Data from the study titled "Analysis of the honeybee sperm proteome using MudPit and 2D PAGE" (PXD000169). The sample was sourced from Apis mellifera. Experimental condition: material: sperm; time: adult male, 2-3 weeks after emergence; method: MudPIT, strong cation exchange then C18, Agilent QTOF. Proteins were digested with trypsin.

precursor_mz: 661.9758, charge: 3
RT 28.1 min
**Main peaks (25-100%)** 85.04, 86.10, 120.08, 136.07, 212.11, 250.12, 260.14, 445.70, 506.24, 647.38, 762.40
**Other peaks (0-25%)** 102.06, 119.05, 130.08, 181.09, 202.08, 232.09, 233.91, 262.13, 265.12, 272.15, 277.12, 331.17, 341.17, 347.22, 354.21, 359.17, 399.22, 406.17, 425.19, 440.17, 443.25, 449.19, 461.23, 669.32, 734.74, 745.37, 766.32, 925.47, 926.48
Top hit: NYFPNFFEYDSVNSLK
Est. probability: 90%
Modifications: none | Chemical formula: C94H126N20O28 | Monoisotopic mass: 1982.9050 Da | Error: +0.3 ppm | Matched intensity: 50% | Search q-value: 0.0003 | From protein: Multiple inositol polyphosphate phosphatase 1 (LOC724619, A0A7M7MSW0) | Measured neutral mass: 1982.906 Da | Order not fixed by the main ion series: N1-E8, S11-K16
Fragment ions:
y6: 647.38
y7: 762.40
y8: 925.47
y7-NH3: 745.37
b6-NH3: 766.32
a2: 250.12
internal FE: 277.12
internal FPN: 359.17
internal FPNF: 506.24
imm. L/I: 86.10
imm. E: 102.06
imm. F: 120.08
imm. Y: 136.07
y8 13C: 926.48